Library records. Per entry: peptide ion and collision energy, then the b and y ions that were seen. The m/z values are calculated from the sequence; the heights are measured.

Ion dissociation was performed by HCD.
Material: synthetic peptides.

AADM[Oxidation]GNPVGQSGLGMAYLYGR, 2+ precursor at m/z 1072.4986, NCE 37
> 143.081 6.0 [b2]
> 175.119 44.0 [y1]
> 232.140 37.0 [y2]
> 258.108 37.0 [b3]
> 395.204 42.0 [y3]
> 405.144 15.0 [b4]
> 462.165 11.0 [b5]
> 508.288 34.0 [y4]
> 576.208 14.0 [b6]
> 671.351 26.0 [y5]
> 742.388 25.0 [y6]
> 772.329 9.0 [b8]
> 873.429 10.0 [y7]
> 930.450 51.0 [y8]
> 1043.534 9.0 [y9]
> 1100.556 37.0 [y10]
> 1187.588 49.0 [y11]
> 1315.646 12.0 [y12]
> 1372.668 100.0 [y13]
> 1568.789 90.0 [y15]

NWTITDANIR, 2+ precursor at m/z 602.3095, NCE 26
> 175.119 2.0 [y1]
> 301.130 39.0 [b2]
> 402.177 12.0 [b3]
> 402.246 2.0 [y3]
> 473.283 8.0 [y4]
> 545.288 3.0 [y9 2+]
> 588.310 12.0 [y5]
> 689.358 53.0 [y6]
> 802.442 43.0 [y7]
> 903.489 100.0 [y8]

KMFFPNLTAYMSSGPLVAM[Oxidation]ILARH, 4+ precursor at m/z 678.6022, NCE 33
> 156.077 63.0 [y1]
> 260.143 3.0 [b2]
> 305.195 1.0 [y5 2+]
> 312.178 16.0 [y2]
> 326.170 4.0 [b5 2+]
> 378.713 3.0 [y6 2+]
> 379.558 1.0 [y10 3+]
> 383.215 30.0 [y3]
> 407.211 13.0 [b3]
> 414.231 10.0 [y7 2+]
> 439.733 6.0 [b7 2+]
> 463.766 5.0 [y8 2+]
> 490.257 13.0 [b8 2+]
> 496.299 29.0 [y4]
> 520.308 1.0 [y9 2+]
> 525.776 5.0 [b9 2+]
> 554.280 47.0 [b4]
> 568.834 35.0 [y10 2+]
> 597.345 42.0 [y11 2+]
> 607.307 3.0 [b10 2+]
> 609.383 21.0 [y5]
> 640.861 37.0 [y12 2+]
> 651.332 4.0 [b5]
> 684.377 100.0 [y13 2+]
> 749.897 53.0 [y14 2+]
> 756.419 19.0 [y6]
> 765.375 49.0 [b6]
> 827.456 57.0 [y7]
> 831.429 35.0 [y15 2+]
> 866.947 18.0 [y16 2+]
> 878.459 21.0 [b7]
> 917.471 7.0 [y17 2+]
> 926.524 19.0 [y8]
> 979.507 8.0 [b8]
> 1039.608 4.0 [y9]
> 1050.544 26.0 [b9]
> 1136.661 8.0 [y10]
> 1193.682 6.0 [y11]
> 1213.607 9.0 [b10]
> 1280.714 3.0 [y12]
> 1367.746 2.0 [y13]

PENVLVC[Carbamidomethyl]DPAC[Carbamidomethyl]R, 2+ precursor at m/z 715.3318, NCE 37
> 175.119 6.0 [y1]
> 227.103 21.0 [b2]
> 335.150 1.0 [y2]
> 341.146 40.0 [b3]
> 440.214 13.0 [b4]
> 503.239 100.0 [y4]
> 553.298 3.0 [b5]
> 618.266 2.0 [y5]
> 778.297 12.0 [y6]
> 877.365 16.0 [y7]
> 990.450 19.0 [y8]
> 1089.518 4.0 [y9]
> 1203.561 7.0 [y10]
> 1332.604 2.0 [y11]

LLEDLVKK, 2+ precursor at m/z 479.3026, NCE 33
> 147.113 13.0 [y1]
> 227.175 60.0 [b2]
> 275.208 35.0 [y2]
> 356.218 3.0 [b3]
> 374.276 10.0 [y3]
> 422.761 16.0 [y7 2+]
> 471.245 11.0 [b4]
> 487.360 14.0 [y4]
> 602.387 23.0 [y5]
> 731.430 100.0 [y6]
> 844.514 46.0 [y7]